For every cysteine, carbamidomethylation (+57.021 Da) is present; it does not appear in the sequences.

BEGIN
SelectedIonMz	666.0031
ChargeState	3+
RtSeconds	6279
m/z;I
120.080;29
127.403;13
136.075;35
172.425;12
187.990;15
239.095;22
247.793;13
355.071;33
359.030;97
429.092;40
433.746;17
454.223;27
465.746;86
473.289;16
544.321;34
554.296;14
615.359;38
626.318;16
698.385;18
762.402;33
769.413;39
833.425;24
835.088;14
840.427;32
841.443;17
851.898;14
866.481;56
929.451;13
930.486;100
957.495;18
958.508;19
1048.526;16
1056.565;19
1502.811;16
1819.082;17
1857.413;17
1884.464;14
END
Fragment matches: 930.486 y9, 465.746 y9^2+, 866.481 y9-CH4SO, 615.359 y6, 136.075 Y immonium, 544.321 y5, 762.402 y7, 120.080 F immonium, 833.425 y8, 433.746 y9-CH4SO^2+, 473.289 y4
Call: ETALGIGGFGYPAM[Oxidation]AAINAR
Probability correct: 0.90
Other candidates: -
Modifications: oxidation on M14
Formula: C88H138N24O27S
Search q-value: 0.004
Cleavage: one end was not made by the enzyme

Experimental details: Sample source (organism): Homo sapiens. The study asks which post-translational modifications leucyl-tRNA synthetase (LARS) acquires when cells are stimulated with amino acids, linked to its lysosomal, mTORC1-activating role. FLAG-tagged LARS expressed in HEK293T cells was affinity-purified after 24 h amino acid starvation or after 1 h amino acid restimulation, and the LARS gel band was analysed for phosphorylation. Experimental condition: strain: HEK293T; material: cells; genotype: overexpression of FLAG-tagged LARS; extract: anti-FLAG affinity purification, in-gel digest of LARS band. The protein sample was treated with trypsin for digestion. Measurements were performed with Orbitrap Eclipse as the instrument.